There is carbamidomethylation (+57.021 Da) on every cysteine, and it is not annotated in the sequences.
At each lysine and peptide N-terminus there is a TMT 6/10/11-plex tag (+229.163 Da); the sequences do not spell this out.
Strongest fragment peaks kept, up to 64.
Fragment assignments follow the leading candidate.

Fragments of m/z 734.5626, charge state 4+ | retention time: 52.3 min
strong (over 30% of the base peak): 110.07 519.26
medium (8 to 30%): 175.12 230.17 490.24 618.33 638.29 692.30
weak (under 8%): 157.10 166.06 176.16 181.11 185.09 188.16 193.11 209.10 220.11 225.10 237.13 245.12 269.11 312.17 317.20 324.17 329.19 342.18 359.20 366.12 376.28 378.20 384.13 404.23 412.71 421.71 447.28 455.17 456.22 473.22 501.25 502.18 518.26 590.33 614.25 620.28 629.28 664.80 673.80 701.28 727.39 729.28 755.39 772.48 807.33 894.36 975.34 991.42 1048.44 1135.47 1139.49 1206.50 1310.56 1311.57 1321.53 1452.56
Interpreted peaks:
| m/z | ion |
|---|---|
| 175.12 | y1 |
| 359.20 | y3 |
| 490.24 | y4 |
| 692.30 | y6 |
| 807.33 | y7 |
| 894.36 | y8 |
| 991.42 | y9 |
| 1048.44 | y10 |
| 1135.47 | y11 |
| 1206.50 | y12 |
| 1321.53 | y13 |
| 1452.56 | y14 |
| 317.20 | b1 |
| 404.23 | b2 |
| 519.26 | b3 |
| 618.33 | b4 |
| 755.39 | b5 |
| 378.20 | b5++ |
| 421.71 | b6++ |
| 638.29 | b11++ |
| 673.80 | b12++ |
| 245.12 | y2-NH3 |
| 342.18 | y3-NH3 |
| 473.22 | y4-NH3 |
| 501.25 | b3-H2O |
| 412.71 | b6-H2O++ |
| 456.22 | b7-H2O++ |
| 629.28 | b11-H2O++ |
| 664.80 | b12-H2O++ |
| 590.33 | a4 |
| 727.39 | a5 |
| 157.10 | int PS-CO |
| 181.11 | int AH-CO |
| 185.09 | int PS |
| 209.10 | int AH |
| 225.10 | int HS |
| 237.13 | int VH |
| 269.11 | int HM |
| 324.17 | int VHS |
| 384.13 | int HMD |
| 455.17 | int DAHM |
| 502.18 | int PSDSD |
| 110.07 | imm(H) |
| 230.17 | whole tag |
Proposed peptides: {"SSDVHSSGSSDAHMDASGPSDSDMPSR": 0.99}
Mods: only the fixed ones | Calculated mass: 2934.2195 Da | Precursor error: +0.6 ppm | Share of listed intensity explained: 89% | Bonds covered: 20 of 26 | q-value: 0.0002 | Protein: U2 snRNP-associated SURP motif-containing protein (U2SURP, O15042) | Species: Homo sapiens | Residues whose order the peaks leave open: S7-D11, S22-D23, P25-S26

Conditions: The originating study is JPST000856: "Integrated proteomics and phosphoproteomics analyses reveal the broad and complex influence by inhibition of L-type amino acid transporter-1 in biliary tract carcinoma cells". Sampled organism(s): Homo sapiens. Sample details: strain: KKU-100; material: biliary tract cancer cells; extract: whole proteome. The proteins underwent trypsin digestion. MS instrument: Q Exactive.